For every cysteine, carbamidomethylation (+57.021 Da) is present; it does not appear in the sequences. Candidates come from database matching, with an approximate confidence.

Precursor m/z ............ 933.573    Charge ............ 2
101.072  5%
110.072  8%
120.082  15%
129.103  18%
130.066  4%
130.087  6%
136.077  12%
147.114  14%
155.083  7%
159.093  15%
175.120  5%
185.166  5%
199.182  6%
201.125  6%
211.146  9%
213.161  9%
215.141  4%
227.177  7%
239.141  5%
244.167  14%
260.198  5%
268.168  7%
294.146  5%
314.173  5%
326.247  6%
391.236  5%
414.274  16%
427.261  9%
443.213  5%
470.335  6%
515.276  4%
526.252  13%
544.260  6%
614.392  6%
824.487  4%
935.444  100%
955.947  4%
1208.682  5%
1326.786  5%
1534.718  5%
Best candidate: LLAEILATTDLNKPIIK - 90%
PTMs: none
Theoretical neutral mass: 1865.1238 Da
Share of listed intensity explained: 18%
Backbone bonds with an ion: 5 of 16
Protein match: Nuclear pore protein (CAALFM_C201220WA, A0A1D8PGB0)
Residues the ladder does not order: A3-E4, I5-K13, P14-I15
Fragment ions:
* 147.114 = y(1)
* 260.198 = y(2)
* 470.335 = y(4)
* 227.177 = b(2)
* 427.261 = b(4)
* 129.103 = y(1)-H2O
* 130.087 = y(1)-NH3
* 199.182 = a(2)

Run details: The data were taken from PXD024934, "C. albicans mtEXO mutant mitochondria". Biological source: Candida albicans. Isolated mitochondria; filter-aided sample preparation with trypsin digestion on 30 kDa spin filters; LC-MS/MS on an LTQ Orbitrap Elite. Sample details: material: isolated mitochondria; extract: FASP trypsin digest. Enzyme used for proteolysis: trypsin. Instrument: LTQ Orbitrap Elite; fragmentation: HCD.